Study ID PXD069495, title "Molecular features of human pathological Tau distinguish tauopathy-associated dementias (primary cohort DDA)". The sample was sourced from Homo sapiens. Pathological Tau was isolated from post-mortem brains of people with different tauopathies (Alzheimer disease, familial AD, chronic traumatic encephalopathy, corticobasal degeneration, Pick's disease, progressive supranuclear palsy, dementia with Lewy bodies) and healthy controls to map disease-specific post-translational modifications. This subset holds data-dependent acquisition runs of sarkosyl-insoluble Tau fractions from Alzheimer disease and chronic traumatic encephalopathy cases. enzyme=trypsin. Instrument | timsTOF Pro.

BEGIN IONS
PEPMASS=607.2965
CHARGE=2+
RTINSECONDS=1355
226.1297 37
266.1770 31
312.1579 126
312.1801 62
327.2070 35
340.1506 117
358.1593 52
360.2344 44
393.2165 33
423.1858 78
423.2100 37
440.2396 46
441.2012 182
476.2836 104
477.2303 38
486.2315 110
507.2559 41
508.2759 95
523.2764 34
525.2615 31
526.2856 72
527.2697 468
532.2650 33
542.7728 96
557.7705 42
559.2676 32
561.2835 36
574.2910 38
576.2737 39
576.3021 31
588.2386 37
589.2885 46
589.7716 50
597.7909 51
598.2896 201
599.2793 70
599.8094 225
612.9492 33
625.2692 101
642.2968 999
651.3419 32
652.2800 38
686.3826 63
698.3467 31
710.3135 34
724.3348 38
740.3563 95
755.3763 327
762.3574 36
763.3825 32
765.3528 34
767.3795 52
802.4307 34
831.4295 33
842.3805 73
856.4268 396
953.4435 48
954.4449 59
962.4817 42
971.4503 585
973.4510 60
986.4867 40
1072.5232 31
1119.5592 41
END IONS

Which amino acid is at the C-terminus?
Arginine, written R.

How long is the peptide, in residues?
A total of 10 residues.

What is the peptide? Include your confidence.
ELDTIDSQHR
Probability correct: 99%
Other candidates: nothing close

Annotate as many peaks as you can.
312.1801 y2, 440.2396 y3, 527.2697 y4, 642.2968 y5, 755.3763 y6, 856.4268 y7, 971.4503 y8, 486.2315 y8++, 542.7728 y9++, 358.1593 b3, 423.2100 y3-NH3, 625.2692 y5-NH3, 953.4435 y8-H2O, 954.4449 y8-NH3, 477.2303 y8-H2O++, 340.1506 b3-H2O, 441.2012 b4-H2O, 598.2896 prec-H2O++

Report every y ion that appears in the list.
y2, y3, y4, y5, y6, y7, y8 and y9.

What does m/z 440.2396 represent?
The ion y3 gives the peak at m/z 440.2396; it corresponds to the last 3 residues (QHR), charge 1+.